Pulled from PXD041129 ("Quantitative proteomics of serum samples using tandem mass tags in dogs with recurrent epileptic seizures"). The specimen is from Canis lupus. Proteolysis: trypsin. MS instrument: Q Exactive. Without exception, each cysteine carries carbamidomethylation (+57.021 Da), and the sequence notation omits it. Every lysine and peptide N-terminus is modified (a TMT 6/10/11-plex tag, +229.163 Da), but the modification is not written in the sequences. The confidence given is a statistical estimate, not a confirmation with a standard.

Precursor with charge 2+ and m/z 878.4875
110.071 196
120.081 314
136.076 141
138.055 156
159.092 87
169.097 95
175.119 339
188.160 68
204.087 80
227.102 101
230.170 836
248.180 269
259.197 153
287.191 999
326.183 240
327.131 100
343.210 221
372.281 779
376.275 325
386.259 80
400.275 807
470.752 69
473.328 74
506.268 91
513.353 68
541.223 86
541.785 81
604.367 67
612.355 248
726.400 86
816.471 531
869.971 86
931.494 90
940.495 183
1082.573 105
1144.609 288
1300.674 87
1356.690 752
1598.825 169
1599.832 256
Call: GIPDNVDAAFALPAR (prob. 99%)
PTMs: only the fixed ones; Molecular formula: C76[13C]4H127N20[15N]O23; Theoretical neutral mass: 1754.9518 Da; Error: +4.9 ppm; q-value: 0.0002; Observed mass: 1754.960 Da; Order not shown by the fragments: P3-D4, F10-A11, P13-A14
Matched peaks:
120.081 imm. F
169.097 internal PA
175.119 y1
230.170 intact tag
259.197 a1
287.191 b1
326.183 y3-NH3
327.131 internal PDN
343.210 y3
372.281 a2
400.275 b2
541.223 internal PDNVD
612.355 b4
726.400 b5
816.471 y8
869.971 parent-NH3++
931.494 y9
940.495 b7
1082.573 b9
1144.609 y11
1300.674 b11
1356.690 y13